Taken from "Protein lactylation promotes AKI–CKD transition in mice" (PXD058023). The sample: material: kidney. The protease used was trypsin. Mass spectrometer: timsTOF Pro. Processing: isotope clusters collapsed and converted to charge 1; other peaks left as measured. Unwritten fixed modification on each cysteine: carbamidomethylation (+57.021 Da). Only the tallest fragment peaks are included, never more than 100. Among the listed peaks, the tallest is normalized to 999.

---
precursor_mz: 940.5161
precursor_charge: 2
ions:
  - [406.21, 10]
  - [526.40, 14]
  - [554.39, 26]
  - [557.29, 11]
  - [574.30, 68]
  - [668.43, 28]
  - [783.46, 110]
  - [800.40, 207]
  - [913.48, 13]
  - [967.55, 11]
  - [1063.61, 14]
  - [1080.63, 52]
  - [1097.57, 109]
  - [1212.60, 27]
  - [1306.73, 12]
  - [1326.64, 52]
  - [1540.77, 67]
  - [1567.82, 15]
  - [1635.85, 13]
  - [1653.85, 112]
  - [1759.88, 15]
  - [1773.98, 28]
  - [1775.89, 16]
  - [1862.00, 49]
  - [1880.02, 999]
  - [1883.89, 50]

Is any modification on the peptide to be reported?
The answer is yes: hydroxyisobutyrylation on K4.

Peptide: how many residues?
16 residues long.

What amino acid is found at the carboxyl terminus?
Lysine (K)

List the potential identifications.
IIIK[hydroxyisobutyryl]NDPSLPEPACVK (prob. 90%)

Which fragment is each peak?
parent (1880.02) | y7 (800.40) | y14 (1653.85) | b6 (783.46) | y10 (1097.57) | y5 (574.30) | y13 (1540.77) | b9 (1080.63) | y12 (1326.64) | b5 (668.43) | y11 (1212.60) | b4 (554.39) | a4 (526.40) | b9-NH3 (1063.61) | y8 (913.48) | y14-H2O (1635.85) | b11 (1306.73) | internal IK[hydroxyisobutyryl]ND (557.29) | b8 (967.55) | y3 (406.21)